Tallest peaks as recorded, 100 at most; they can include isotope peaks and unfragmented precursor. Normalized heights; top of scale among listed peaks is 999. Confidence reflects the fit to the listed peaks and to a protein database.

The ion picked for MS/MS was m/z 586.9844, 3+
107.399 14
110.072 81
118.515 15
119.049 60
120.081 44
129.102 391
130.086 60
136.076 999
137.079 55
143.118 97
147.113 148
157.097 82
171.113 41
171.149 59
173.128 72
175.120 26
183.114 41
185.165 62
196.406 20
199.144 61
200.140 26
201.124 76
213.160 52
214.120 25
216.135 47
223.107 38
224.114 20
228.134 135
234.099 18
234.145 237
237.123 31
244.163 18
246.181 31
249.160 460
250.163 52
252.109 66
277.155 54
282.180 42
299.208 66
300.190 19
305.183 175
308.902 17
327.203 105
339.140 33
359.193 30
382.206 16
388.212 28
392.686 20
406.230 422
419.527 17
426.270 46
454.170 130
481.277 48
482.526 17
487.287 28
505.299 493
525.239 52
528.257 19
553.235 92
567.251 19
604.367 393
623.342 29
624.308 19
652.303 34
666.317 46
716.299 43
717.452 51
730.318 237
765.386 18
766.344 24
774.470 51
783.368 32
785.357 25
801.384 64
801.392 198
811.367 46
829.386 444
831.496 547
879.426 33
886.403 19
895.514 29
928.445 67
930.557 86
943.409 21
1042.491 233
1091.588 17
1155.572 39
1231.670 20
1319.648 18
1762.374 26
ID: YLGGHSDVVGGLVVTASK 99%
Modified residues: none | Molecular formula: C78H127N21O25 | Monoisotopic mass: 1757.9312 Da | Precursor error: +0.1 ppm | Share of listed intensity explained: 83% | Cleavages seen: 13 of 17 | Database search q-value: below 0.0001 | Species: Bacillus subtilis | Observed mass: 1757.931 Da | Stretches of unproven order: Y1-L2, G3-H5, S6-D7
What each peak is: 147.11 = y1 +K, 234.15 = y2 +S, 305.18 = y3 +A, 406.23 = y4 +T, 505.30 = y5 +V, 604.37 = y6 +V, 717.45 = y7 +L, 774.47 = y8 +G, 831.50 = y9 +G, 930.56 = y10 +V, 277.16 = b2 +YL, 528.26 = b5 +GGH, 730.32 = b7 +SD, 829.39 = b8 +V, 928.45 = b9 +V, 1042.49 = b11 +GG, 1155.57 = b12 +L, 129.10 = y1-18, 130.09 = y1-17, 216.14 = y2-18, 487.29 = y5-18, 811.37 = b8-18, 249.16 = a2, 801.39 = a8, 143.12 = int(LG-28), 157.10 = int(VG), 171.11 = int(LG), 171.15 = int(VV-28), 173.13 = int(VT-28), 183.11 = int(VT-18), 185.17 = int(LV-28), 199.14 = int(VV), 201.12 = int(VT), 213.16 = int(LV), 214.12 = int(VGG), 228.13 = int(LGG), 252.11 = int(GGH), 282.18 = int(VVT-18), 300.19 = int(VVT), 327.20 = int(VGGL), 339.14 = int(GGHS), 359.19 = int(VTAS), 110.07 = immonium H, 136.08 = immonium Y, 137.08 = immonium Y isotope, 250.16 = a2 isotope

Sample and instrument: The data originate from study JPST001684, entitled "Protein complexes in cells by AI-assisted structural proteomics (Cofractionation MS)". Source species: Bacillus subtilis subsp. subtilis str. 168. Recorded for this sample: strain: 168. Proteolysis was carried out with trypsin. These spectra were measured on Q Exactive.